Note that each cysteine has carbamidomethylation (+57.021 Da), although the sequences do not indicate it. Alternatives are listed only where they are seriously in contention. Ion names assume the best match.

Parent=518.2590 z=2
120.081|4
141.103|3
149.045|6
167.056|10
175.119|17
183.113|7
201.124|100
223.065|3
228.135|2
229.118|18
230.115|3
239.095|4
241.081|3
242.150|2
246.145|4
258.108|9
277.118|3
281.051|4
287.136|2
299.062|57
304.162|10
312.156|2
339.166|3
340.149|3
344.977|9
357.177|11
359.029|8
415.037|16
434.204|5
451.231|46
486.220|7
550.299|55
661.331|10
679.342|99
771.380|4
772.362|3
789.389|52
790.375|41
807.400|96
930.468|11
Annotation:
| m/z | ion |
|---|---|
| 201.124 | a2 |
| 679.342 | y5 |
| 807.400 | y6 |
| 550.299 | y4 |
| 789.389 | y6-H2O |
| 451.231 | y3 |
| 790.375 | y6-NH3 |
| 229.118 | b2 |
| 175.119 | y1 |
| 357.177 | b3 |
| 304.162 | y2 |
| 661.331 | y5-H2O |
| 258.108 | int QE |
| 486.220 | b4 |
| 434.204 | y3-NH3 |
| 120.081 | imm(F) |
| 340.149 | b3-NH3 |
| 230.115 | int QE-CO |
| 339.166 | b3-H2O |
| 277.118 | int FE |
| 287.136 | y2-NH3 |
| 242.150 | int LQ |
Putative IDs:
* DLQEVFER, 99%
Elemental formula: C45H70N12O16 | Monoisotopic mass: 1034.5033 Da | Precursor mass error: +0.2 ppm | Explained intensity: 79% | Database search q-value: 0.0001 | Precursor neutral mass: 1034.503 Da | Order not shown by the fragments: D1-L2

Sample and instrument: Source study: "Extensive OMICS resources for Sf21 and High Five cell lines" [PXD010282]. The study covers Spodoptera frugiperda and Trichoplusia ni. Conditions of this sample: strain: High Five; material: cells; extract: tryptic peptides, high pH reversed-phase prefractionated; method: MaxQuant Andromeda peak list, HCD FTMS. Protein digestion was performed with trypsin. Fragments with a clear isotope pattern were recalculated as singly charged ions.